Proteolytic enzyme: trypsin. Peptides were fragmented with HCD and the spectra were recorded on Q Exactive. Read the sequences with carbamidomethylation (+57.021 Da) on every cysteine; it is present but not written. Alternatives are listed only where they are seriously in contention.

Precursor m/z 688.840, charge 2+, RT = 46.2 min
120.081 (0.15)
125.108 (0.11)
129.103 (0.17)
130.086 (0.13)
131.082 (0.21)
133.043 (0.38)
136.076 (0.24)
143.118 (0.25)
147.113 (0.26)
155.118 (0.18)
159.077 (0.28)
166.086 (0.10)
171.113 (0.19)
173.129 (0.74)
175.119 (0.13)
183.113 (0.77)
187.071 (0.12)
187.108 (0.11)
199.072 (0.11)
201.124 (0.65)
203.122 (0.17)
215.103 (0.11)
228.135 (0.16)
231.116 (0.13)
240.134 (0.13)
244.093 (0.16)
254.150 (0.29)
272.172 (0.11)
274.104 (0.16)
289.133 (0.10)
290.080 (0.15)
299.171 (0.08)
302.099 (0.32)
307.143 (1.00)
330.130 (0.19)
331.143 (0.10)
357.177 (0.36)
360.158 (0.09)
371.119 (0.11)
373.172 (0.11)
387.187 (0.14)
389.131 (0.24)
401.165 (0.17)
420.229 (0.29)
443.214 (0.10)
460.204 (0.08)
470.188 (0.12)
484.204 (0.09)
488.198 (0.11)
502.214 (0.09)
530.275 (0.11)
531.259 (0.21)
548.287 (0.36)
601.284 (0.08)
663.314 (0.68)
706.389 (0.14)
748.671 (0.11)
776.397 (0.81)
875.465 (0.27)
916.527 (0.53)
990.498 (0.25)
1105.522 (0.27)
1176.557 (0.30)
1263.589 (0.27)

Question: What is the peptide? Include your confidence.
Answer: LSADDVIDQICK
Est. probability: 0.99

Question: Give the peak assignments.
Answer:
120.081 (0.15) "unknown"
125.108 (0.11) "unknown"
129.103 (0.17) "y(1)-18"
130.086 (0.13) "y(1)-17"
131.082 (0.21) "internal SA-28"
133.043 (0.38) "imm C(cam)"
136.076 (0.24) "unknown"
143.118 (0.25) "unknown"
147.113 (0.26) "y(1)"
155.118 (0.18) "unknown"
159.077 (0.28) "internal SA"
166.086 (0.10) "unknown"
171.113 (0.19) "unknown"
173.129 (0.74) "a(2)"
175.119 (0.13) "unknown"
183.113 (0.77) "b(2)-18"
187.071 (0.12) "internal AD"
187.108 (0.11) "internal DV-28"
199.072 (0.11) "unknown"
201.124 (0.65) "b(2)"
203.122 (0.17) "unknown"
215.103 (0.11) "internal DV"
228.135 (0.16) "unknown"
231.116 (0.13) "unknown"
240.134 (0.13) "unknown"
244.093 (0.16) "internal DQ"
254.150 (0.29) "b(3)-18"
272.172 (0.11) "unknown"
274.104 (0.16) "internal SAD"
289.133 (0.10) "y(2)-18"
290.080 (0.15) "unknown"
299.171 (0.08) "unknown"
302.099 (0.32) "internal ADD"
307.143 (1.00) "y(2)"
330.130 (0.19) "internal DDV"
331.143 (0.10) "unknown"
357.177 (0.36) "internal IDQ"
360.158 (0.09) "unknown"
371.119 (0.11) "unknown"
373.172 (0.11) "unknown"
387.187 (0.14) "b(4)"
389.131 (0.24) "internal SADD"
401.165 (0.17) "internal ADDV"
420.229 (0.29) "y(3)"
443.214 (0.10) "internal DDVI"
460.204 (0.08) "unknown"
470.188 (0.12) "unknown"
484.204 (0.09) "b(5)-18"
488.198 (0.11) "unknown"
502.214 (0.09) "b(5)"
530.275 (0.11) "y(4)-18"
531.259 (0.21) "y(4)-17"
548.287 (0.36) "y(4)"
601.284 (0.08) "b(6)"
663.314 (0.68) "y(5)"
706.389 (0.14) "unknown"
748.671 (0.11) "unknown"
776.397 (0.81) "y(6)"
875.465 (0.27) "y(7)"
916.527 (0.53) "unknown"
990.498 (0.25) "y(8)"
1105.522 (0.27) "y(9)"
1176.557 (0.30) "y(10)"
1263.589 (0.27) "y(11)"

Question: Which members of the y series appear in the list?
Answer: y1, y2, y3, y4, y5, y6, y7, y8, y9, y10 and y11.

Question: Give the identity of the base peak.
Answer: The peak at m/z 307.143 comes from y(2), that is, the last 2 residues (CK), charge 1+.

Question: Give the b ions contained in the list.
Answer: b2, b4, b5 and b6.

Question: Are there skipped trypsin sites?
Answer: The peptide contains none.